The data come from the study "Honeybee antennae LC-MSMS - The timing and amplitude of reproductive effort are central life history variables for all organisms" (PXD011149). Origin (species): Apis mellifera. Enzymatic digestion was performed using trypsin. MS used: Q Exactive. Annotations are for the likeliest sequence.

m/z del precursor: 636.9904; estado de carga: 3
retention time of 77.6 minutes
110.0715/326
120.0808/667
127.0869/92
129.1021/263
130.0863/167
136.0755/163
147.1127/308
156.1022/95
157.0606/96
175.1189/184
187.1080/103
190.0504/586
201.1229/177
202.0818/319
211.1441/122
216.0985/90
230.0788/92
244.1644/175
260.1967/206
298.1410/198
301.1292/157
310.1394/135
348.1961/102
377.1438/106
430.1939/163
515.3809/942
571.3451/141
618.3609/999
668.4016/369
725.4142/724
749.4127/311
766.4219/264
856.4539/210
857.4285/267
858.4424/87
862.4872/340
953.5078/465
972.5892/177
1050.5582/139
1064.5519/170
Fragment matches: {"147.11": "y1", "260.20": "y2", "749.41": "y6", "862.49": "y7", "1064.55": "y9", "202.08": "b2", "430.19": "b4", "129.10": "y1-H2O", "130.09": "y1-NH3", "298.14": "b3-NH3", "377.14": "internal DNF", "120.08": "immonium F"}
Best match: SNLDVTSQSDIDNFLLK, probability 90%
Mods: none | Chemical formula: C82H133N21O31 | Error: +0.9 ppm | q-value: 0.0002 | Source protein: Enolase (LOC552678, A0A7M7SRI2) | Location: 81-97 | Order not shown by the fragments: S1-N2, L3-D4, V5-Q8, S9-D10, D12-L15
Looks chimeric with: FSLLHVC[Carbamidomethyl]PPMGPPDVLK (3+), giving y5 571.35, y7 725.41, y8 856.45, b7 857.43, y9 953.51, y10 1050.56